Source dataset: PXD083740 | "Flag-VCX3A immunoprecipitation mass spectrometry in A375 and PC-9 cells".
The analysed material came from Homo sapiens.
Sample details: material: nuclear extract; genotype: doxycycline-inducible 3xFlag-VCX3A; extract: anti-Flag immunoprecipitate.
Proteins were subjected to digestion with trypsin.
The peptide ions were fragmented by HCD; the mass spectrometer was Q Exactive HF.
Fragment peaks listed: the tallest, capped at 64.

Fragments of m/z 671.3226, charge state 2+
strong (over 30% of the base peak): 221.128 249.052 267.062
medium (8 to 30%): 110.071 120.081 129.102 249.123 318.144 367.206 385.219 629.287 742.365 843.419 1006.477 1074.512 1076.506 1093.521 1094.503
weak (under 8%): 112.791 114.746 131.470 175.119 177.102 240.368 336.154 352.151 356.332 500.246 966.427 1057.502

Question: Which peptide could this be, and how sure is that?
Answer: TFSYTLEDHTK
Probability correct: 99%

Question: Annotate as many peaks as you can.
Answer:
385.219: y3
500.246: y4
629.287: y5
742.365: y6
843.419: y7
1006.477: y8
1093.521: y9
249.123: b2
336.154: b3
129.102: y1-H2O
367.206: y3-H2O
318.144: b3-H2O
221.128: a2
352.151: internal SYT
110.071: imm(H)
120.081: imm(F)

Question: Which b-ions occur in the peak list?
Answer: b2 and b3.

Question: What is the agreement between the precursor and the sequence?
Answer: Since the calculated m/z is 671.3197, the error works out to +4.3 ppm.